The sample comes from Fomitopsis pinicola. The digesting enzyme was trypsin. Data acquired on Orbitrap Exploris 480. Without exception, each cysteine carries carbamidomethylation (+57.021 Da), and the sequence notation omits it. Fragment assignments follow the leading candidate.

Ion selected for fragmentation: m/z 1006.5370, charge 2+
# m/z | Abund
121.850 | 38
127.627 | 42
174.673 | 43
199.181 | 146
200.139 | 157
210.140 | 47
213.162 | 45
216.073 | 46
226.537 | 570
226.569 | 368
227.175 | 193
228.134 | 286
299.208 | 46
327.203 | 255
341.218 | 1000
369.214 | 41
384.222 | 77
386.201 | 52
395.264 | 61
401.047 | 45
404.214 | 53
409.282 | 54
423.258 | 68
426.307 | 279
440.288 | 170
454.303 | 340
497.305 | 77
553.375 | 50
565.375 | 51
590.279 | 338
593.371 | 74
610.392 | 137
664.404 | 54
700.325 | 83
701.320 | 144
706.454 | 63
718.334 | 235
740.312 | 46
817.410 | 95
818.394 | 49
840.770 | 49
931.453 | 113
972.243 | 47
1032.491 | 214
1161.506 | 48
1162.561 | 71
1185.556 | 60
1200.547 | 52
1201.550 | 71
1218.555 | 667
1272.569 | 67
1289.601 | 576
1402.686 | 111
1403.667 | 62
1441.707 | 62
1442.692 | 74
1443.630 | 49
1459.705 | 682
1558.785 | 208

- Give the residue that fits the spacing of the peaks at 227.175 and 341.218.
  Here the gap is 114.043, a match for asparagine (N) with its residue mass of 114.043.

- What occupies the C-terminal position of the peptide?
  Lysine (K).

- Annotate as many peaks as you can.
  y3 +EQK: 404.214
y5 +GE: 590.279
y6 +Q: 718.334
y7 +V: 817.410
y8 +N: 931.453
y9 +T: 1032.491
y11 +GE: 1218.555
y12 +A: 1289.601
y13 +L: 1402.686
y14 +G: 1459.705
y15 +V: 1558.785
b2 +LI: 227.175
b3 +N: 341.218
b4 +L: 454.303
b5 +V: 553.375
b6 +G: 610.392
y3-H2O: 386.201
y6-H2O: 700.325
y6-NH3: 701.320
y11-H2O: 1200.547
y11-NH3: 1201.550
y12-NH3: 1272.569
y14-H2O: 1441.707
y14-NH3: 1442.692
b6-NH3: 593.371
b7-NH3: 706.454
a2: 199.181
a4: 426.307
int IN-CO: 200.139
int LV: 213.162
int IN: 228.134
int NLV: 327.203
int NLVG: 384.222
int INLV: 440.288

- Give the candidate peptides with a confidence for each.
  LINLVGLAGETNVQGEEQK
Reliability: 99%

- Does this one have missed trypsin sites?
  No.